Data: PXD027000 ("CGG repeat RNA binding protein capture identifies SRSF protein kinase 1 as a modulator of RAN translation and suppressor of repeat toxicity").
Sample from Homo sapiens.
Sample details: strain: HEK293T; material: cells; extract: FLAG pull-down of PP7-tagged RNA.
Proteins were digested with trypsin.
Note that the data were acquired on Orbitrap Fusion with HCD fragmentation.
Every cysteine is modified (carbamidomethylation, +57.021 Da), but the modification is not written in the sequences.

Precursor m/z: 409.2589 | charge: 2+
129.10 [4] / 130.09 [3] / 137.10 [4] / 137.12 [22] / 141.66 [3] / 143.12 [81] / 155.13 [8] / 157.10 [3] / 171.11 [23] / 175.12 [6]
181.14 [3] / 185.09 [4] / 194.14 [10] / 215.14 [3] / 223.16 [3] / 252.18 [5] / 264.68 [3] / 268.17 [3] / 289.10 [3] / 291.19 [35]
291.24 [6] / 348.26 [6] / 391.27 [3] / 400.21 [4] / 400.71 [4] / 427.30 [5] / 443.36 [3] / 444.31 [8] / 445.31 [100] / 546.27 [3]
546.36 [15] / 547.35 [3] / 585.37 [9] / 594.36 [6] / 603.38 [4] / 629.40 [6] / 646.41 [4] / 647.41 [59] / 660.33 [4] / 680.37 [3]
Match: AVTTPGK[Label:13C(6)15N(2)]K[Label:13C(6)15N(2)]
Certainty: secure, 99%
Competing matches: n/a
Calculated monoisotopic mass: 816.5040 Da; Share of listed intensity explained: 79%; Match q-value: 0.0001; Protein's organism: Homo sapiens; Residues whose order the peaks leave open: A1-V2
Fragment annotation: y1 at 155.13 | y2 at 291.24 | y3 at 348.26 | y4 at 445.31 | y4++ at 223.16 | y5 at 546.36 | y6 at 647.41 | b2 at 171.11 | y1-H2O at 137.12 | y4-H2O at 427.30 | y5-H2O++ at 264.68 | y6-H2O at 629.40 | a2 at 143.12 | int GK[Label:13C(6)15N(2)] at 194.14 | int PGK[Label:13C(6)15N(2)] at 291.19